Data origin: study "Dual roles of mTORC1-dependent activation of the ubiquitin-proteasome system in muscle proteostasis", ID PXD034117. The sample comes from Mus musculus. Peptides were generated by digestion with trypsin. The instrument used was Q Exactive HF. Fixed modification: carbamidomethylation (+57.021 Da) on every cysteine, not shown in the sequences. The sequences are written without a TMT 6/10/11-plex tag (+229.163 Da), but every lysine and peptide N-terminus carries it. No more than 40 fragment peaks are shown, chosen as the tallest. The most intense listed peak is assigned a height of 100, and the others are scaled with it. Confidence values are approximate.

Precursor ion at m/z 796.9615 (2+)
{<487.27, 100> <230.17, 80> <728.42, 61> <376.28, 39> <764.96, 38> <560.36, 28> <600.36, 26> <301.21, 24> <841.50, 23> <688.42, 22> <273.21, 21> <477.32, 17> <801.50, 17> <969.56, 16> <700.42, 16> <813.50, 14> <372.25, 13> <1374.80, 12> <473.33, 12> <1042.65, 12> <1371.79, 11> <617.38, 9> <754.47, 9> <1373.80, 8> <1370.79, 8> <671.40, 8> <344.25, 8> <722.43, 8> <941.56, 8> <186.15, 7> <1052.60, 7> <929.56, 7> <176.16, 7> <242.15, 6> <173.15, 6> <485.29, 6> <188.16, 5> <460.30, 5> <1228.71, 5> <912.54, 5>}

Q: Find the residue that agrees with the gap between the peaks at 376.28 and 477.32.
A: Subtraction gives 101.04, which matches the residue mass of threonine (T) (101.05).

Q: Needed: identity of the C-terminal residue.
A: K, lysine.

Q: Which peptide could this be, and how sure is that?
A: AADLQIQM[Oxidation]TK (0.99)

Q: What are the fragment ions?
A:
  230.17 tag ion
  242.15 int(LQ)
  273.21 a1
  301.21 b1
  344.25 a2
  372.25 b2
  376.28 y1
  460.30 y2-NH3
  477.32 y2
  487.27 b3
  560.36 y3-CH4SO
  600.36 b4
  688.42 y4-CH4SO
  700.42 a5
  728.42 b5
  764.96 p-CH4SO 2+
  801.50 y5-CH4SO
  813.50 a6
  841.50 b6
  929.56 y6-CH4SO
  941.56 a7
  969.56 b7
  1042.65 y7-CH4SO
  1052.60 b8-CH4SO
  1228.71 y9-CH4SO

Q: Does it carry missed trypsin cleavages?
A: The peptide contains none.